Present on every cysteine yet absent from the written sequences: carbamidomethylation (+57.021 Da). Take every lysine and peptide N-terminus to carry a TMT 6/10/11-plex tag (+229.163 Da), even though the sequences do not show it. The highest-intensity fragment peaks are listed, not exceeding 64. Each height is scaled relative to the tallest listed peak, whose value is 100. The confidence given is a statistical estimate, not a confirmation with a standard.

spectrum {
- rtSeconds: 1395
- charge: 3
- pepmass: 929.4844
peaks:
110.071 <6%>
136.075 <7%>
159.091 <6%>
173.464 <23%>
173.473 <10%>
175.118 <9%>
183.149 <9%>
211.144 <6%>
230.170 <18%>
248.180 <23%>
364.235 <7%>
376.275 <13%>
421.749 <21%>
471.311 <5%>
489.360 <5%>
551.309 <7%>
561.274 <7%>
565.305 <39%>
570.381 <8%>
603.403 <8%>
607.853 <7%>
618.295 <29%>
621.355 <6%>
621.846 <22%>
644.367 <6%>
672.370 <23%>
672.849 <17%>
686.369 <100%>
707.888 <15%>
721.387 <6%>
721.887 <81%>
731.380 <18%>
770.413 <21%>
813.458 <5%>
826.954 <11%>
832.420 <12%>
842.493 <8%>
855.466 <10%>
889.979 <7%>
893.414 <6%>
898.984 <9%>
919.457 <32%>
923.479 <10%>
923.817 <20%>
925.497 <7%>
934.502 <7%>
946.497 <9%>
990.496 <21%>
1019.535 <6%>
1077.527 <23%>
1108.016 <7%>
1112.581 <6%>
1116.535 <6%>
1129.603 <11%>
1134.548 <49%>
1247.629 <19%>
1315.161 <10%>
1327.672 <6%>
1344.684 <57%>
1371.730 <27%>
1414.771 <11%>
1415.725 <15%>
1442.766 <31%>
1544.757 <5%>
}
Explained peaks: b10^2 686.369 | b11^2 721.887 | y14 1344.684 | y12 1134.548 | b8^2 565.305 | y9 919.457 | b11 1442.766 | y6 618.295 | b10 1371.730 | y11 1077.527 | b9^2 621.846 | b12^2 770.413 | b5^2 421.749 | y10 990.496 | p-17^3 923.817 | y13 1247.629 | y7 731.380 | intact tag 230.170 | y14^2 672.849 | y15 1415.725 | y8 832.420 | b13^2 826.954 | b8 1129.603 | a11 1414.771 | p-18^3 923.479 | b14^2 855.466 | int. PL-28 183.149 | y1 175.118 | b15^2 898.984 | b5 842.493 | b15-18^2 889.979 | y5 561.274 | b16-18^2 925.497 | b16^2 934.502 | b4^2 364.235 | y12-18 1116.535 | b8-17 1112.581 | b18-18^2 1019.535 | int. PL 211.144 | y16 1544.757
Proposed sequence: LLRDDGTEIEAPLGSASTLGGNSQR
Probability correct: 99%
Chemical formula: C113[13C]4H197N34[15N]O43
Theoretical neutral mass: 2785.4409 Da
Precursor error: -3.4 ppm
Backbone bonds with an ion: 16 of 24
Organism: Chaetomium thermophilum
Order not fixed by the main ion series: L1-D4, G6-E8, G21-Q24

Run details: Organism(s): Thermochaetoides thermophila. Recorded for this sample: strain: CGMCC 3.17990; material: mycelium; medium: CCM medium; time: 3 days growth; temperature: 30, 50 and 55 °C mixed in one TMT set; fraction: 15. Protein cleavage by trypsin. Spectra from Q Exactive Plus, fragmentation method HCD.